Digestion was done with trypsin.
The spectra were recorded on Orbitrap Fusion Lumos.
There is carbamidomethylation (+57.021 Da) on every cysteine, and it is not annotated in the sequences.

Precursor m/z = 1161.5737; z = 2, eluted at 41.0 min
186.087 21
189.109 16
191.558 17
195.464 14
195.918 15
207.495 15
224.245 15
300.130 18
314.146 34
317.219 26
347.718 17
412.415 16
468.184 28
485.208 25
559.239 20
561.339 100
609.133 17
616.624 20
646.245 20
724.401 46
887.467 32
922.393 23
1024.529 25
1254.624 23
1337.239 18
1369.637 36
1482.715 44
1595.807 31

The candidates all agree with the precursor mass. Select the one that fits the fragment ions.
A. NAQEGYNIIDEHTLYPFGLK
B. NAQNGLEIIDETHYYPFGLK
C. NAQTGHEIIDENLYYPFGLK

Answer B: NAQNGLEIIDETHYYPFGLK. b and y ion matches: 5 for A, 12 for B and 6 for C.

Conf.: 99%
Interpreted peaks: {"561.339": "y5+", "724.401": "y6+", "1482.715": "y12+", "1369.637": "y11+", "314.146": "b3+", "887.467": "y7+", "1595.807": "y13+", "468.184": "b5-NH3+", "317.219": "y3+", "1024.529": "y8+", "485.208": "b5+", "1254.624": "y10+", "186.087": "b2+", "300.130": "int QNG"}